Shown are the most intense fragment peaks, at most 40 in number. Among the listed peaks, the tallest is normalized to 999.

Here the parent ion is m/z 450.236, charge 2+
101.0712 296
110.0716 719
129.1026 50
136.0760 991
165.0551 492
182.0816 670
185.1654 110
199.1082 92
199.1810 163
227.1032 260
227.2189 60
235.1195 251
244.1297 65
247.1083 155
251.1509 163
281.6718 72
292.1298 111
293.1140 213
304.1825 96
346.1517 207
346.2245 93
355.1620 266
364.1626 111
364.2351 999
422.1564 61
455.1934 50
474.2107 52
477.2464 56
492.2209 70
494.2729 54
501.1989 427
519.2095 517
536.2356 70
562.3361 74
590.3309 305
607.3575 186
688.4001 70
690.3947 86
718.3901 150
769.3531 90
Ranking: {"ILHPEQY": "80%"}
Measured neutral mass: 898.457 Da
Interpreted peaks:
101.0712 296 imm. Q
110.0716 719 imm. H
129.1026 50 none
136.0760 991 imm. Y
165.0551 492 none
182.0816 670 y1
185.1654 110 none
199.1082 92 PE-CO internal
199.1810 163 a2
227.1032 260 PE internal
227.2189 60 none
235.1195 251 HP internal
244.1297 65 none
247.1083 155 none
251.1509 163 LH internal
281.6718 72 none
292.1298 111 y2-H2O
293.1140 213 y2-NH3
304.1825 96 none
346.1517 207 HPE-H2O internal
346.2245 93 b3-H2O
355.1620 266 PEQ internal
364.1626 111 HPE internal
364.2351 999 b3
422.1564 61 y3-NH3
455.1934 50 none
474.2107 52 none
477.2464 56 LHPE internal
492.2209 70 HPEQ internal
494.2729 54 none
501.1989 427 none
519.2095 517 y4-NH3
536.2356 70 y4
562.3361 74 a5
590.3309 305 b5
607.3575 186 none
688.4001 70 none
690.3947 86 a6
718.3901 150 b6
769.3531 90 y6-NH3

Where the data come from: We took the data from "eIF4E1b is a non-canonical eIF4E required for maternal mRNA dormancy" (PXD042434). Taxon: Danio rerio. The peptides come from proteins digested with trypsin. The fragmentation method was HCD.